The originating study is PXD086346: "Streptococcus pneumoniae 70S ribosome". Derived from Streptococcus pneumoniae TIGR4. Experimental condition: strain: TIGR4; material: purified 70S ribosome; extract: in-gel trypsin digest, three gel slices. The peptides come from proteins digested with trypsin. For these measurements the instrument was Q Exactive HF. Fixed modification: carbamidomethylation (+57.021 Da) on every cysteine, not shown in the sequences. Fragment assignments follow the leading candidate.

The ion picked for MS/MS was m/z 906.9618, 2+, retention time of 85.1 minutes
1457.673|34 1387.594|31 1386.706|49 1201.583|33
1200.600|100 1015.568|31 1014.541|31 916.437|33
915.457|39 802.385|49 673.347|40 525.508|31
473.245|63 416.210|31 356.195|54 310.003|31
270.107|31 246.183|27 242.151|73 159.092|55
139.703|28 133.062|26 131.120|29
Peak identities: y4 = 416.210, y7 = 673.347, y8 = 802.385, y9 = 915.457, y10 = 1014.541, y12 = 1200.600, y13 = 1386.706, b2 = 242.151, b3 = 356.195, internal-GPD = 270.107, immonium W = 159.092
Match: LQNAWGEVIESLGGPDK
Match probability: 0.99
Monoisotopic mass: 1811.9054 Da; Precursor error: +2.0 ppm; Protein match: DNA-directed DNA polymerase (dnaX, A0A0H2UPM2); Taxon: Streptococcus pneumoniae